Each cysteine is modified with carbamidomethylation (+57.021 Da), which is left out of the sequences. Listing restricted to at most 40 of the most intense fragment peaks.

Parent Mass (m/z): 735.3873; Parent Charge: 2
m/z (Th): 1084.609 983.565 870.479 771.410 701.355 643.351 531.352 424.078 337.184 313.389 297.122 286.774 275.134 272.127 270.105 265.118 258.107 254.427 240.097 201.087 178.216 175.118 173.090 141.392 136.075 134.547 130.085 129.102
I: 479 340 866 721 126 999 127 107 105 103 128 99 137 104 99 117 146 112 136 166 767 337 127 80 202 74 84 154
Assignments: a(2) at 173.090; y(1) at 175.118; b(2) at 201.087; b(3)-H2O at 240.097; b(3) at 258.107; y(6) at 643.351; y(7) at 771.410; y(8) at 870.479; y(9) at 983.565; y(10) at 1084.609
Putative peptide: AEGQTLVQPSVANR (prob. 99%)
Calculated mass: 1468.7634 Da
Mass error: -2.3 ppm
Bonds covered: 8 of 13
Source protein: Plakophilin-4 (PKP4, Q99569)
Protein positions: 194-207
Neutral mass: 1468.760 Da
Order not fixed by the main ion series: A1-E2, P9-N13

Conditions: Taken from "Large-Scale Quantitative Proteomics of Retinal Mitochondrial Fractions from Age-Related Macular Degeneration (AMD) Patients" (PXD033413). Sample source (organism): Homo sapiens. The sample: material: retinal pigment epithelium, organelle-enriched fraction; clinical group: no AMD (Minnesota Grading System stage 1). The protein sample was treated with trypsin for digestion. Analysis was carried out on Orbitrap Fusion Lumos.